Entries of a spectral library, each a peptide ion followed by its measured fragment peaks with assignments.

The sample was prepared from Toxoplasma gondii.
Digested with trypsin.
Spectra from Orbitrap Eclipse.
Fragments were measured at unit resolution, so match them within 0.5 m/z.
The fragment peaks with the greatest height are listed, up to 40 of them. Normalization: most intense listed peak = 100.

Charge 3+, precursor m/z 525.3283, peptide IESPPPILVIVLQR
```
x=120.0 int=51
x=136.1 int=33
x=173.2 int=43
x=175.1 int=34 annotation=y1
x=185.2 int=44
x=187.2 int=54
x=199.2 int=65
x=200.1 int=29
x=213.2 int=46
x=215.1 int=38 annotation=a2
x=227.2 int=54
x=228.1 int=30
x=299.1 int=47
x=303.3 int=36 annotation=y2
x=313.2 int=48
x=315.2 int=31
x=326.2 int=33
x=341.2 int=29
x=395.3 int=45
x=399.6 int=31
x=405.1 int=32
x=412.3 int=56
x=416.2 int=66 annotation=y3
x=426.3 int=50
x=427.2 int=29
x=437.3 int=33
x=475.1 int=43
x=480.3 int=44
x=490.2 int=41
x=498.3 int=33
x=499.4 int=34
x=507.4 int=100
x=508.3 int=99
x=515.3 int=80 annotation=y4
x=516.5 int=62
x=574.4 int=29 annotation=y10(2+)
x=628.5 int=86 annotation=y5
x=629.5 int=39 annotation=y5 isotope
x=727.5 int=54 annotation=y6
x=823.5 int=36
```
How sure: 0.99

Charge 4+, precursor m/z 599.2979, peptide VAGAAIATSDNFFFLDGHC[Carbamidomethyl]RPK
```
x=120.0 int=56 annotation=immonium F
x=129.1 int=24 annotation=y1-H2O
x=136.1 int=43
x=143.1 int=33 annotation=a2
x=171.1 int=22 annotation=b2
x=173.0 int=28
x=175.1 int=22
x=200.1 int=22 annotation=a3
x=271.2 int=36
x=284.3 int=35
x=370.2 int=22 annotation=b5
x=384.3 int=26
x=447.2 int=25
x=492.1 int=31
x=501.6 int=22
x=565.6 int=36 annotation=y9(2+)
x=567.4 int=100
x=568.6 int=34
x=590.7 int=29
x=609.0 int=24
x=638.7 int=49
x=639.7 int=64
x=712.5 int=34 annotation=y11(2+)
x=713.5 int=28
x=754.5 int=34 annotation=y6
x=755.5 int=22
x=769.6 int=35 annotation=y12(2+)
x=770.5 int=23
x=777.5 int=36
x=826.9 int=31 annotation=y13(2+)
x=828.0 int=28
x=869.5 int=25 annotation=y7
x=870.6 int=41 annotation=y14(2+)
x=913.2 int=25
x=921.4 int=52 annotation=y15(2+)
x=939.3 int=25
x=947.8 int=40
x=948.6 int=30
x=956.7 int=24 annotation=y16(2+)
x=1129.6 int=23 annotation=y9
```
How sure: 0.99

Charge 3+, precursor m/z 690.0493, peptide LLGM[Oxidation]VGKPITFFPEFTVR
```
x=120.1 int=27 annotation=immonium F
x=129.0 int=11
x=183.2 int=6
x=186.1 int=6
x=199.2 int=32 annotation=a2
x=200.2 int=6
x=205.1 int=7
x=227.1 int=17 annotation=b2
x=284.2 int=6 annotation=b3
x=285.2 int=8
x=304.2 int=5
x=374.9 int=47 annotation=y6(2+)
x=431.4 int=8 annotation=b4
x=448.5 int=9 annotation=y7(2+)
x=502.3 int=6 annotation=a5
x=522.4 int=21 annotation=y4
x=523.4 int=7 annotation=y4 isotope
x=530.2 int=7
x=644.5 int=6
x=651.4 int=13 annotation=y5
x=652.4 int=5 annotation=y5 isotope
x=668.4 int=6 annotation=y11-H2O(2+)
x=672.5 int=7
x=677.5 int=8 annotation=y11(2+)
x=685.6 int=5
x=748.5 int=100 annotation=y6
x=749.5 int=37 annotation=y6 isotope
x=889.9 int=11
x=893.2 int=7 annotation=y15(2+)
x=895.5 int=18 annotation=y7
x=896.5 int=10 annotation=y7 isotope
x=921.8 int=38 annotation=y16(2+)
x=922.7 int=7
x=1042.7 int=9 annotation=y8
x=1043.6 int=9
x=1143.7 int=12 annotation=y9
x=1144.7 int=7 annotation=y9 isotope
x=1173.7 int=5 annotation=b11
x=1353.9 int=30 annotation=y11
x=1354.9 int=20 annotation=y11 isotope
```
How sure: 0.99